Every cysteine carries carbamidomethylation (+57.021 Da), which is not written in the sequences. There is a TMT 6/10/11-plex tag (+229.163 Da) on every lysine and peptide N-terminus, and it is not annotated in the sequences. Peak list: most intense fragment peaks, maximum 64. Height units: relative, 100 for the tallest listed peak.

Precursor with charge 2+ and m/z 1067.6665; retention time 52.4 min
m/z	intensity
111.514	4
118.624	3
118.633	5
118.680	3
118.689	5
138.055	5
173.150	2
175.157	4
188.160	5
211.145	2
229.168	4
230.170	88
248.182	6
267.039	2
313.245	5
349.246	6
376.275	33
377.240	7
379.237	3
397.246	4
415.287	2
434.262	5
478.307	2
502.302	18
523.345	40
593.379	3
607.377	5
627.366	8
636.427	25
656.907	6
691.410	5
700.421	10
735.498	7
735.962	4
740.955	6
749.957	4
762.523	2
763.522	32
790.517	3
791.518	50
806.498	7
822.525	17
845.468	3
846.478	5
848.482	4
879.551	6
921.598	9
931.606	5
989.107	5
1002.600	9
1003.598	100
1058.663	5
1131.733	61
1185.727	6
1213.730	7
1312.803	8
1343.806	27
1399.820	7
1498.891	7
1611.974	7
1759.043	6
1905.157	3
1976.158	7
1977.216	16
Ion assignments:
211.15 int(PI)
230.17 tag ion
349.25 a1
376.28 y1
377.24 b1
397.25 int(PIVS)
415.29 int(GK)
434.26 b2
523.35 y2
607.38 b7++
627.37 int(GKPD)
636.43 y3
656.91 b8++
691.41 b9-H2O++
700.42 b9++
735.50 y4
740.96 b10-H2O++
749.96 b10++
763.52 a3
791.52 b3
806.50 b11++
822.53 y5
879.55 y12++
921.60 y6
1003.60 b5
1058.66 prec-H2O++
1131.73 y8
1213.73 b7
1312.80 b8
1343.81 y10
1399.82 b9
1498.89 b10
1611.97 b11
1759.04 b12
Ranked matches:
- FGKPDPIVSVIFK | secure, 99%
Modifications: only the fixed ones | Elemental formula: C95[13C]12H171N18[15N]3O23 | Theoretical neutral mass: 2133.3170 Da | Error: +0.7 ppm | Cleavages seen: 10 of 12 | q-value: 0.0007 | Protein match: Myoferlin (MYOF, Q9NZM1) | Species: Homo sapiens | Precursor neutral mass: 2133.318 Da

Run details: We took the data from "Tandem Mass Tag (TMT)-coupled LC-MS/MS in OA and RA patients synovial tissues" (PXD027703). In terms of species, the sample is from Homo sapiens. Experimental condition: run type: fraction series; material: synovial tissue; mixed groups: rheumatoid arthritis pools and osteoarthritis pools; extract: high pH reversed-phase peptide fraction. The proteins had been digested by trypsin. Acquisition details: instrument Q Exactive, fragmentation HCD.